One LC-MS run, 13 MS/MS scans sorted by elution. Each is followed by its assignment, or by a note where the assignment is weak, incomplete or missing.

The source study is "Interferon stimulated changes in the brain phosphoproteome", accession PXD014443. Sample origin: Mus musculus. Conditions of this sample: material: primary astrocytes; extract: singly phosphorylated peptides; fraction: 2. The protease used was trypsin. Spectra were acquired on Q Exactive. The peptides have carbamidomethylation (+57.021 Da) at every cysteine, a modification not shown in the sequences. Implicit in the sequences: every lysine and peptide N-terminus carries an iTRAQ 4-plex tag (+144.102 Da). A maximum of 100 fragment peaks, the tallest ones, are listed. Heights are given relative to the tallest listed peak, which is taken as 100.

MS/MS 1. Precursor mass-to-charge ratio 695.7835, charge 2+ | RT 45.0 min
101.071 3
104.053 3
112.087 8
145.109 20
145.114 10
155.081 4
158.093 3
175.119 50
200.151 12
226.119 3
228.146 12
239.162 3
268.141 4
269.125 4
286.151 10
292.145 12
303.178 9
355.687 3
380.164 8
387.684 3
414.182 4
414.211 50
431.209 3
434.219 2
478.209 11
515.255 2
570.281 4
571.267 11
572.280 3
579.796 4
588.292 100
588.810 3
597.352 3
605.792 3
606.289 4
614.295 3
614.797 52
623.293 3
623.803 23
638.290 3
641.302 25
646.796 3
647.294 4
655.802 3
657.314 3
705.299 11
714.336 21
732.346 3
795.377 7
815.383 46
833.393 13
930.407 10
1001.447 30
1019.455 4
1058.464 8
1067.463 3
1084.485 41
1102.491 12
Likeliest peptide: M(ox)ADTGS(ph)PGMQR
Reliability: 0.90
Competing matches: M(ox)ADT(ph)GSPGMQR 0.10
The fragments leave the site open.
Fragment annotation, assuming the first: y1 175.12; y2 303.18; y3 434.22; y5 588.29; b1 292.15; b3 478.21; y1-NH3 158.09; y2-NH3 286.15; y5-NH3 571.27; y6-H3PO4 657.31; y7-H3PO4 714.34; y8-H3PO4 815.38; y9-H3PO4 930.41; y10-H3PO4 1001.45; b3-CH4SO 414.21; b4-CH4SO 515.26; b5-CH4SO 572.28; b6-H3PO4 705.30; parent-H3PO4++ 646.80; int PG 155.08; int PGMQ 414.18; imm(Q) 101.07; imm(M) 104.05; imm(R-NH3) 112.09; cleaved tag 145.11; parent-H3PO4++ 13C 647.29

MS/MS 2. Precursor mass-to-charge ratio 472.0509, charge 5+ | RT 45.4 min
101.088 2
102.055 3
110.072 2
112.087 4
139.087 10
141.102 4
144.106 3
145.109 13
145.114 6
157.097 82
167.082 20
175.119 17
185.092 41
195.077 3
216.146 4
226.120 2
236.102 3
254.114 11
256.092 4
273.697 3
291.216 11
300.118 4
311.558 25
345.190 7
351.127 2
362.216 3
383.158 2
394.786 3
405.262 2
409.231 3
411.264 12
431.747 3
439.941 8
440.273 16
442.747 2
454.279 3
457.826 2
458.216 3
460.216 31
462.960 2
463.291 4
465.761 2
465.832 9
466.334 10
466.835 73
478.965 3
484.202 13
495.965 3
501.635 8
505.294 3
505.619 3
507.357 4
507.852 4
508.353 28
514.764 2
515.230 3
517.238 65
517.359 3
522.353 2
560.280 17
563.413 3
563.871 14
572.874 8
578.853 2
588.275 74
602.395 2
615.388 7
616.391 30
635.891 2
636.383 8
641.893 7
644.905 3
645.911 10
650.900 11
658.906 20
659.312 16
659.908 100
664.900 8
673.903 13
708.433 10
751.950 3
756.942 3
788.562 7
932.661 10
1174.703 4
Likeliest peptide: AEDGAAPSPSSET(ph)PKKK
Reliability: 0.95
Competing matches: none
Fragment annotation: y1 291.22; y2 563.41; y4 932.66; y4++ 466.84; y4+++ 311.56; b1 216.15; b2 345.19; b3 460.22; b4 517.24; b5 588.28; b6 659.31; y2-NH3++ 273.70; y5-H3PO4++ 508.35; y6-H3PO4++ 572.87; y7-H3PO4++ 616.39; y8-H3PO4++ 659.91; y9-H3PO4++ 708.43; y10-H3PO4++ 751.95; a5 560.28; int PS-CO 157.10; int PS-H2O 167.08; int PS 185.09; imm(E) 102.06; cleaved tag 145.11

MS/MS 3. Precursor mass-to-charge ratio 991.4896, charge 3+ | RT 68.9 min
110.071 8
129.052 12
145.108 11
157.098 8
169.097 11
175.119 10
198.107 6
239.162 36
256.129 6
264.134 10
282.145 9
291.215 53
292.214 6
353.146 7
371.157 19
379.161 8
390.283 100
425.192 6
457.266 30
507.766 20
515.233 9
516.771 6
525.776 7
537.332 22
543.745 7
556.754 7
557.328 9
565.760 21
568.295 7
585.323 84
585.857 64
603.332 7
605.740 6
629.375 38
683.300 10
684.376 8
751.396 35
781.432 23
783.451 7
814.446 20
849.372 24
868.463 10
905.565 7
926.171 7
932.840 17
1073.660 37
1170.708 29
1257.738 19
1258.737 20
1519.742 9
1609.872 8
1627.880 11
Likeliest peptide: RSS(ph)QPS(ph)PTTVPASDSPPAKQDVK
Reliability: 0.50
Competing matches: RS(ph)SQPS(ph)PTTVPASDSPPAKQDVK 0.35
The fragments leave the site open.
Fragment annotation, assuming the first: y1 291.22; y2 390.28; y5 905.57; y7 1073.66; y7++ 537.33; y8 1170.71; y8++ 585.86; y9 1257.74; y9++ 629.38; y13 1627.88; y13++ 814.45; b4 683.30; y13-H2O 1609.87; b3-H3PO4 457.27; b4-H3PO4 585.32; b6-H3PO4 849.37; b6-H3PO4++ 425.19; int PA 169.10; int PAS 256.13; int SPP-H2O 264.13; int SPP 282.15; int PASD 371.16; int PAKQD 684.38; int PPAKQD 781.43; int PAKQDV 783.45; cleaved tag 145.11; y9 13C 1258.74

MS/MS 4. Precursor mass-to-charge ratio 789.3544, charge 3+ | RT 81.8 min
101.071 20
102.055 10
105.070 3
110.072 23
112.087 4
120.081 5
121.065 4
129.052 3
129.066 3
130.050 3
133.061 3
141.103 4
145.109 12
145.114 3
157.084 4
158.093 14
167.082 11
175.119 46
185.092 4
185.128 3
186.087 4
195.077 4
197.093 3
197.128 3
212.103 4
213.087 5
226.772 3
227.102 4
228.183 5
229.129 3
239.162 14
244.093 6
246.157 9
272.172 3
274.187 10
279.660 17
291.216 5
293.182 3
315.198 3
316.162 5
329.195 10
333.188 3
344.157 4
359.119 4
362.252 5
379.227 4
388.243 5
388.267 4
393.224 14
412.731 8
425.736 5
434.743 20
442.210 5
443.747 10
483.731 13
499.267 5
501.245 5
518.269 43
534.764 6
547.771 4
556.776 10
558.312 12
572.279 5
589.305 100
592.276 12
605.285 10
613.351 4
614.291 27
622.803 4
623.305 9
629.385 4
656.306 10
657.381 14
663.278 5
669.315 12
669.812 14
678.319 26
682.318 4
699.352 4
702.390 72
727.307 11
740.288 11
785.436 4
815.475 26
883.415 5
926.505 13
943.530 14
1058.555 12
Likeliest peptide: SRTS(ph)VQT(ph)EDDQLIAGQSAR
Reliability: 0.75
Competing matches: SRT(ph)SVQT(ph)EDDQLIAGQSAR 0.15
The fragments leave the site open.
Fragment annotation, assuming the first: y1 175.12; y2 246.16; y3 333.19; y5 518.27; y6 589.31; y7 702.39; y8 815.48; y9 943.53; y10 1058.56; b2 388.24; b6 883.42; b6++ 442.21; y1-NH3 158.09; y2-NH3 229.13; y3-NH3 316.16; y5-NH3 501.25; y6-NH3 572.28; y9-NH3 926.51; b4-H3PO4 558.31; b4-H3PO4++ 279.66; b5-H3PO4 657.38; b5-H3PO4++ 329.20; b6-H3PO4 785.44; b6-H3PO4++ 393.22; b7-H3PO4++ 483.73; b10-H3PO4++ 663.28; b11-H3PO4++ 727.31; int AG 129.07; int IA 185.13; int GQ 186.09; int DQ 244.09; int AGQS 344.16; int DDQ 359.12; imm(Q) 101.07; imm(E) 102.06; imm(R-NH3) 112.09; cleaved tag 145.11

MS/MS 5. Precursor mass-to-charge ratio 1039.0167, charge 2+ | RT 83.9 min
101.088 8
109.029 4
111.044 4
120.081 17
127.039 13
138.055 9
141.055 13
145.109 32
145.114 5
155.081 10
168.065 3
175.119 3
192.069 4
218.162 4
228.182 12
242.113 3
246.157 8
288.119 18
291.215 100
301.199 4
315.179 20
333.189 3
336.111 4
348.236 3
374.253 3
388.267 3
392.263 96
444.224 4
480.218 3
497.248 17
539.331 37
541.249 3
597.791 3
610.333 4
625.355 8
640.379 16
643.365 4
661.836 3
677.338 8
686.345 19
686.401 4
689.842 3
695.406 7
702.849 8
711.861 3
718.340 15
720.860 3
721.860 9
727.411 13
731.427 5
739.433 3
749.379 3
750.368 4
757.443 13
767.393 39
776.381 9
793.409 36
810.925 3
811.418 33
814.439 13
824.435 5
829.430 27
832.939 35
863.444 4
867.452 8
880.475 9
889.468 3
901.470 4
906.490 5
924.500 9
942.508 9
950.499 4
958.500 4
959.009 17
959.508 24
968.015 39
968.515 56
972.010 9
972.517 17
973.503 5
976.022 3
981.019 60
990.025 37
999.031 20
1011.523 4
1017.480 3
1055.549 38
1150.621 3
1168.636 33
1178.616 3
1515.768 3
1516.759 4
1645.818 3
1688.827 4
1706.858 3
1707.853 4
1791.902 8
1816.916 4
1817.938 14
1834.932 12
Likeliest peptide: TS(ph)PGRADLPGSSSTFTK
Reliability: 0.99
Competing matches: none
Fragment annotation: y1 291.22; y2 392.26; y3 539.33; y4 640.38; y5 727.41; y6 814.44; y7 901.47; y8 958.50; y9 1055.55; y10 1168.64; y15++ 832.94; b1 246.16; y2-H2O 374.25; y10-H2O 1150.62; y15-NH3++ 824.44; y16-H3PO4++ 867.45; b2-H3PO4 315.18; b5-H3PO4 625.36; b7-H3PO4 811.42; b8-H3PO4 924.50; b14-H3PO4++ 720.86; b16-H3PO4 1688.83; a1 218.16; parent-H3PO4++ 990.03; int PG 155.08; int PGS 242.11; int PGRAD 497.25; int PGRADL 610.33; imm(F) 120.08; cleaved tag 145.11

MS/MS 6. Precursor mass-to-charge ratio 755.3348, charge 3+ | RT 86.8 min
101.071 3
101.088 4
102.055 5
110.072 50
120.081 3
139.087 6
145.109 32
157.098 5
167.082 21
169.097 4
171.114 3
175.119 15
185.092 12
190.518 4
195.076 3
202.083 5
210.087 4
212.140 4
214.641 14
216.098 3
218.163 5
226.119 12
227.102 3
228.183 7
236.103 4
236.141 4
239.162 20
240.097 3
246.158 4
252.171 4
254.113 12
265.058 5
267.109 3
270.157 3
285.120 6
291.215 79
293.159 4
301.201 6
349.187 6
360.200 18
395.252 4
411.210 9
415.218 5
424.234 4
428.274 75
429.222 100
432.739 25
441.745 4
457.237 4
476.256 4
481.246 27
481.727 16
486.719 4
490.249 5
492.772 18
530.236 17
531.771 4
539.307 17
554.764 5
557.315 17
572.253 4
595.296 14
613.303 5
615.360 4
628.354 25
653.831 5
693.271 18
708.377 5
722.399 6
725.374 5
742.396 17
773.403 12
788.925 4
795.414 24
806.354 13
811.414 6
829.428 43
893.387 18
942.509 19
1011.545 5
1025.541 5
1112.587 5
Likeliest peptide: TNS(ph)PSIS(ph)PSM(ox)LSNAEHK
Reliability: 0.80
Competing matches: TNS(ph)PS(ph)ISPSM(ox)LSNAEHK 0.15
The fragments leave the site open.
Fragment annotation, assuming the first: y1 291.22; y2 428.27; y2++ 214.64; y3 557.32; y4 628.35; y5 742.40; y6 829.43; y6++ 415.22; y7 942.51; b1 246.16; b2 360.20; y3-H2O 539.31; y3-H2O++ 270.16; y5-NH3 725.37; y6-H2O 811.41; y9-CH4SO 1112.59; b3-H3PO4 429.22; b5-H3PO4 613.30; b5-H2O 693.27; b6-H2O 806.35; b7-H3PO4 893.39; a1 218.16; int PS-CO 157.10; int PS-H2O 167.08; int PS 185.09; int SN 202.08; int S(ph)P 265.06; int EH 267.11; imm(E) 102.06; imm(H) 110.07; cleaved tag 145.11

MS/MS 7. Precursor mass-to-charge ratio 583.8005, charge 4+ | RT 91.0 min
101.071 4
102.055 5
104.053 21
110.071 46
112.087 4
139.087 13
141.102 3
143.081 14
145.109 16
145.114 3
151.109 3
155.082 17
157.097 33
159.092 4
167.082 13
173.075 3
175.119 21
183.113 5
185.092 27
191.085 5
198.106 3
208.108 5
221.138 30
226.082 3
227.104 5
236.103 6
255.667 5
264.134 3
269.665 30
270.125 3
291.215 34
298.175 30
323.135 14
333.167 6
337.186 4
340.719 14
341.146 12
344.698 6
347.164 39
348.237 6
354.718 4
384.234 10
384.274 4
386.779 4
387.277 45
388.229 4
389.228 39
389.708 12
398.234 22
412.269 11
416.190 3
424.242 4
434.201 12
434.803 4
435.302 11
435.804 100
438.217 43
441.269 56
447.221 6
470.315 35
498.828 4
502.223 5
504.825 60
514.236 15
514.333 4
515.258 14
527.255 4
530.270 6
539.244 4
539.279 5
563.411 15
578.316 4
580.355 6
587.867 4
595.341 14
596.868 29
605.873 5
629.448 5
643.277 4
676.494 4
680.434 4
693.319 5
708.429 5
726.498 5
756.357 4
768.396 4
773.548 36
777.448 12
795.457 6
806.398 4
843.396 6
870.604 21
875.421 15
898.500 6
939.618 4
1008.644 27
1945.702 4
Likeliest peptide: RAS(ph)PGLSMPSSS(ph)PPIKK
Reliability: 0.95
Competing matches: none
Fragment annotation: y1 291.22; y2 563.41; y3 676.49; y4 773.55; y4++ 387.28; y5 870.60; y5++ 435.80; b1++ 151.11; b3 539.24; b3++ 270.13; b5 693.32; b5++ 347.16; b6 806.40; b7++ 447.22; y6-H3PO4 939.62; y6-H3PO4++ 470.32; y9-H3PO4++ 605.87; b3-H3PO4 441.27; b3-H3PO4++ 221.14; b4-H3PO4++ 269.67; b5-H3PO4 595.34; b5-H3PO4++ 298.18; b6-H3PO4 708.43; b6-H3PO4++ 354.72; b7-H3PO4 795.46; b7-H2O 875.42; b7-H3PO4++ 398.23; b7-H2O++ 438.22; int PG 155.08; int PS-CO 157.10; int PS-H2O 167.08; int PS 185.09; imm(M) 104.05; imm(R-NH3) 112.09; cleaved tag 145.11

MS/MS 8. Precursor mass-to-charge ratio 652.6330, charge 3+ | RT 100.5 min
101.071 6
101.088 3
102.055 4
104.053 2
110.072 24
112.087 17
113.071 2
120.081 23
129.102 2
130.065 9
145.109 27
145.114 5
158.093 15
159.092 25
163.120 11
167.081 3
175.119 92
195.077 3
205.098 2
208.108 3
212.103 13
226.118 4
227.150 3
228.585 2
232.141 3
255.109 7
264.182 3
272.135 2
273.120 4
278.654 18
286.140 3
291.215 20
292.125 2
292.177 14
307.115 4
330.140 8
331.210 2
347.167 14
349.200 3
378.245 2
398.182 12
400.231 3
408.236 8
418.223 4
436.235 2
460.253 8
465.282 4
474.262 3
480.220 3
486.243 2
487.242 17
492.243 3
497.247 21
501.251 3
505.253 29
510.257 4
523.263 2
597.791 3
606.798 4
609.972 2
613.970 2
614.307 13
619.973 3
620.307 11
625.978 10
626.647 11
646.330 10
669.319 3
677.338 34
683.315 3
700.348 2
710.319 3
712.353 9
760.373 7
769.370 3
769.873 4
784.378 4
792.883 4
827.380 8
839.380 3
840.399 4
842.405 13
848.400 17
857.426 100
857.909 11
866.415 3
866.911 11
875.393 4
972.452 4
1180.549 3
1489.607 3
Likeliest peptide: FGSS(ph)PQRDPNWIGDR
Reliability: 0.95
Competing matches: none
Fragment annotation: y1 175.12; y3 347.17; y4 460.25; y5 646.33; y6 760.37; y7 857.43; y8 972.45; y11++ 677.34; b1 292.18; b2 349.20; b3 436.24; y1-NH3 158.09; y2-H2O 272.14; y2-NH3 273.12; y3-NH3 330.14; y7-NH3 840.40; b3-H2O 418.22; b4-H3PO4 505.25; b8-H3PO4++ 501.25; b10-H3PO4++ 606.80; b14-H3PO4++ 842.41; a1 264.18; a3 408.24; parent-H3PO4+++ 619.97; int PN 212.10; int PQ 226.12; int IGD 286.14; int PNW 398.18; int PQRD 497.25; int PNWIGD 683.32; imm(Q) 101.07; imm(R-NH3) 112.09; imm(F) 120.08; imm(W) 159.09; cleaved tag 145.11

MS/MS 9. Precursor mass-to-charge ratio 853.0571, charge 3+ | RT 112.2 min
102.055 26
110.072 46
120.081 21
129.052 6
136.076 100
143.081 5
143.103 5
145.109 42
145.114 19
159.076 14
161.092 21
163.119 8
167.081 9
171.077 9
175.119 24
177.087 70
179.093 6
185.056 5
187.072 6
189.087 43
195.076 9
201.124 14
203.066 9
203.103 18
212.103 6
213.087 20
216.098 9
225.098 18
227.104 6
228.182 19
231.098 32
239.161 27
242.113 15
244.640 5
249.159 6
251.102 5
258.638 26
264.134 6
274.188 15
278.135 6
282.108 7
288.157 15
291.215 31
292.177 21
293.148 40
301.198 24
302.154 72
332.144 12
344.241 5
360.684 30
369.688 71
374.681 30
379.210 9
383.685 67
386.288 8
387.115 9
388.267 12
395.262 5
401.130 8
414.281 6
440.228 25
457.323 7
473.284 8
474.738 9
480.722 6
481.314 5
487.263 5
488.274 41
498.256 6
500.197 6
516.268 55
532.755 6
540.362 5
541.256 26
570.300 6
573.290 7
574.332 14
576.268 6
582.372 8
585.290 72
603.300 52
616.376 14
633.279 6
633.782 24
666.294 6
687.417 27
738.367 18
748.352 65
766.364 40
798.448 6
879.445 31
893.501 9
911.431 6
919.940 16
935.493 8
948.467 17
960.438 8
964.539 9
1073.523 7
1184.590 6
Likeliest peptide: FSHSYLSDS(ph)DTEAKLTETSA
Reliability: 0.55
Competing matches: FSHSYLS(ph)DSDTEAKLTETSA 0.35; FSHSYLSDSDT(ph)EAKLTETSA 0.05
The fragments leave the site open.
Fragment annotation, assuming the first: y2 177.09; y3 278.14; y7 893.50; y8 964.54; b1 292.18; b2 379.21; b3 516.27; b3++ 258.64; b4 603.30; b4++ 302.15; b5 766.36; b5++ 383.69; b6 879.45; b6++ 440.23; b8++ 541.26; y2-H2O 159.08; b3-H2O 498.26; b4-H2O 585.29; b4-H2O++ 293.15; b5-H2O 748.35; b5-H2O++ 374.68; b7-H2O 948.47; b7-H2O++ 474.74; b10-H3PO4++ 633.28; b14-H3PO4++ 919.94; a3 488.27; a5 738.37; int TS-CO 161.09; int TS-H2O 171.08; int SD-H2O 185.06; int TS 189.09; int LS 201.12; int SD 203.07; int TE-CO 203.10; int TE-H2O 213.09; int SH 225.10; int TE 231.10; int SY 251.10; int TET 332.14; int AK 344.24; int KL 386.29; int AKL 457.32; int EAK 473.28; int TEAK 574.33; int KLTE 616.38; imm(E) 102.06; imm(H) 110.07; imm(F) 120.08; imm(Y) 136.08; cleaved tag 145.11

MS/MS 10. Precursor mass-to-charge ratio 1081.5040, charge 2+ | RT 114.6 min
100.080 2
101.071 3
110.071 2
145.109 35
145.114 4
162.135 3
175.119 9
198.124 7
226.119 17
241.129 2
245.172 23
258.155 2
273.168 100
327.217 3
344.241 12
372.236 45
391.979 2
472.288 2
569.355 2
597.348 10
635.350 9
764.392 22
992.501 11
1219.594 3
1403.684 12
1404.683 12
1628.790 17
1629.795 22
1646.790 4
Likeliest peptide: QVPQPSS(ph)ASLDEYTLM(ox)R
Reliability: 0.25
Competing matches: QVPQPS(ph)SASLDEYTLM(ox)R 0.25; QVPQPSSAS(ph)LDEYTLM(ox)R 0.20; QVPQPSSASLDEY(ph)TLM(ox)R 0.10
The fragments leave the site open.
Fragment annotation, assuming the first: y1 175.12; b1 273.17; b2 372.24; b4 597.35; b10 1219.59; y2-CH4SO 258.16; y4-CH4SO 472.29; y5-CH4SO 635.35; y6-CH4SO 764.39; y8-CH4SO 992.50; b14-H3PO4 1629.80; a1 245.17; a2 344.24; a4 569.36; int PQ-CO 198.12; int PQ 226.12; imm(Q) 101.07; cleaved tag 145.11

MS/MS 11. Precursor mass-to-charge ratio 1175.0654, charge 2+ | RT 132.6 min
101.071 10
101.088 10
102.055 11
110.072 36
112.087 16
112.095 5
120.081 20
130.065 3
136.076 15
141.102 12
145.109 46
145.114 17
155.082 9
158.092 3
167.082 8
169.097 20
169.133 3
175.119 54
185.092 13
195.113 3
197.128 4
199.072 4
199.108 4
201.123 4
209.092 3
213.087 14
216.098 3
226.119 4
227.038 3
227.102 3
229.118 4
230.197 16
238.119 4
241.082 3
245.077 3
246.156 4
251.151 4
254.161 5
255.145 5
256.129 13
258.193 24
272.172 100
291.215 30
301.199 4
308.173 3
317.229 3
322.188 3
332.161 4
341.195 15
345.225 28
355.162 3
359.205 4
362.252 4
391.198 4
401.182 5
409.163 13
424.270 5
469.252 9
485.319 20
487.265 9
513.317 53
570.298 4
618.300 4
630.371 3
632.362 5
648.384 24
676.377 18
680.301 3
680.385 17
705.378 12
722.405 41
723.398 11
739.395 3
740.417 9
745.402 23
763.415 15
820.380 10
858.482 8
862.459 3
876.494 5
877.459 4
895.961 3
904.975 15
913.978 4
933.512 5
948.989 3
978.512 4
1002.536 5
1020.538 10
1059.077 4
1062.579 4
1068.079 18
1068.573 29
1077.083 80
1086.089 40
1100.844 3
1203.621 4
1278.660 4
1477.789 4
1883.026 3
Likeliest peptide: LSPAYSLGSLT(ph)GAS(ph)PRQSPR
Reliability: 0.55
Competing matches: LSPAYSLGS(ph)LTGAS(ph)PRQSPR 0.20; LSPAYSLGSLTGAS(ph)PRQS(ph)PR 0.15
The fragments leave the site open.
Fragment annotation, assuming the first: y1 175.12; y2 272.17; y3 359.21; y4 487.27; y6 740.42; b1 258.19; b2 345.23; b4 513.32; b5 676.38; b6 763.42; b7 876.49; b8 933.51; b9 1020.54; y1-NH3 158.09; y2-H2O 254.16; y2-NH3 255.15; y3-H2O 341.20; y4-H2O 469.25; y6-H2O 722.41; y6-NH3 723.40; b3-H2O 424.27; b6-H2O 745.40; b7-H2O 858.48; b9-H2O 1002.54; a1 230.20; a2 317.23; a4 485.32; a5 648.38; int SPA-H2O 238.12; int SPA 256.13; int PAY 332.16; imm(Q) 101.07; imm(R-NH3) 112.09; imm(Y) 136.08; cleaved tag 145.11

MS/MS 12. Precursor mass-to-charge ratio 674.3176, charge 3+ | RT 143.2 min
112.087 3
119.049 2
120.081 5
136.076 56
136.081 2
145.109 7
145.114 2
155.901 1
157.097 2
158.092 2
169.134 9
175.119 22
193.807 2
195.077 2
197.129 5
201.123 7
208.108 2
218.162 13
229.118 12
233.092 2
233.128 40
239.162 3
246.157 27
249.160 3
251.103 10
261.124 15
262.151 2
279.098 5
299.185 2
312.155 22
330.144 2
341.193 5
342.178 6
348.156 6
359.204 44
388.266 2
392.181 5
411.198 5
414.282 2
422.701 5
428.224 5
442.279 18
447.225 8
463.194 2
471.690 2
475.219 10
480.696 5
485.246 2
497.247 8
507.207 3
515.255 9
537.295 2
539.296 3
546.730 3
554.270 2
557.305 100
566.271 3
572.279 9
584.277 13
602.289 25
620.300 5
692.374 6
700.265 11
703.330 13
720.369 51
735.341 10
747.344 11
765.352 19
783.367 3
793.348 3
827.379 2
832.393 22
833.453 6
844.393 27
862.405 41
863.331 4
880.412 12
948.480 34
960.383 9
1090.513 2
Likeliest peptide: TPVDYIDLPYSSS(ph)PSR
Reliability: 0.95
Competing matches: none
Fragment annotation: y1 175.12; y2 262.15; y3 359.20; y6 700.27; y7 863.33; y8 960.38; y8++ 480.70; b1 246.16; b3 442.28; b4 557.31; b5 720.37; b6 833.45; b7 948.48; y1-NH3 158.09; y3-H2O 341.19; y3-NH3 342.18; y4-H3PO4 428.22; y5-H3PO4 515.26; y6-H3PO4 602.29; y7-H3PO4 765.35; y8-H3PO4 862.41; y8-H2O++ 471.69; y10-H3PO4 1090.51; b4-H2O 539.30; a1 218.16; a3 414.28; a5 692.37; int PV-CO 169.13; int PV 197.13; int ID-CO 201.12; int ID 229.12; int YS-H2O 233.09; int PY-CO 233.13; int YS 251.10; int PY 261.12; int DY 279.10; int PVD 312.16; int PYS-H2O 330.14; int PYS 348.16; int DYI 392.18; int PVDY 475.22; int DYID 507.21; int PVDYID 703.33; imm(R-NH3) 112.09; imm(Y) 136.08; cleaved tag 145.11

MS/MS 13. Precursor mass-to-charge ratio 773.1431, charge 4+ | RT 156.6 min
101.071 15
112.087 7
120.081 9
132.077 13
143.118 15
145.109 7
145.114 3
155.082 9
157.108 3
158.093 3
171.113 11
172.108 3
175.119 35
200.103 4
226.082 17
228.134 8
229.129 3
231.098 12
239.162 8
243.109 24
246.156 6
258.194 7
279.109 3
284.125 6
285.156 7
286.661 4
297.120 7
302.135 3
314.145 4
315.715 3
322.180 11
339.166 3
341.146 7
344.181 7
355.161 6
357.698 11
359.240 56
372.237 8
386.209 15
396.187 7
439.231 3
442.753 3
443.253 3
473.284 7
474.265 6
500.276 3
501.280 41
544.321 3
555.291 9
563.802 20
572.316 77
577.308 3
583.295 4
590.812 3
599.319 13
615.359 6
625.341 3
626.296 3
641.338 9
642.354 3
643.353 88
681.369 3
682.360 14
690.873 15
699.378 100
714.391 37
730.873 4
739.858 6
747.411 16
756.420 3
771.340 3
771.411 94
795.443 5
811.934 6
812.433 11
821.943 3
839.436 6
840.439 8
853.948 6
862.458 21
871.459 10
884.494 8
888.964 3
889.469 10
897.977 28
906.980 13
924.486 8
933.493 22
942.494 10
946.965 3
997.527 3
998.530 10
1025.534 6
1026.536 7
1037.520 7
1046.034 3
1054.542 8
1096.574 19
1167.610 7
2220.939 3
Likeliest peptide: LNEAAAGLNQAATELVQASRGT(ph)PQDLAR
Reliability: 0.85
Competing matches: LNEAAAGLNQAATELVQAS(ph)RGTPQDLAR 0.10
The fragments leave the site open.
Fragment annotation, assuming the first: y1 175.12; y2 246.16; y3 359.24; y4 474.27; y6 699.38; y11++ 626.30; y13++ 739.86; y17++ 946.97; b1 258.19; b2 372.24; b3 501.28; b4 572.32; b5 643.35; b6 714.39; b7 771.41; b8 884.49; y1-H2O 157.11; y1-NH3 158.09; y2-NH3 229.13; y6-H2O 681.37; y8-H3PO4 839.44; y11-H3PO4++ 577.31; y12-H3PO4++ 641.34; y13-H3PO4++ 690.87; y14-H3PO4++ 747.41; y15-H3PO4++ 811.93; y16-H3PO4++ 862.46; y17-H3PO4++ 897.98; y18-H3PO4++ 933.49; y19-H3PO4++ 997.53; y20-H3PO4++ 1054.54; b4-NH3 555.29; b5-H2O 625.34; b21-H2O++ 1096.57; a3 473.28; a4 544.32; a5 615.36; int GL-CO 143.12; int GL 171.11; int QA-CO 172.11; int QA 200.10; int LN 228.13; int TE 231.10; int NQ 243.11; int ATE-H2O 284.13; int GLN 285.16; int ATE 302.14; int NQA 314.15; int PQD 341.15; int TEL 344.18; int TELV 443.25; imm(Q) 101.07; imm(R-NH3) 112.09; cleaved tag 145.11; y15-H3PO4++ 13C 812.43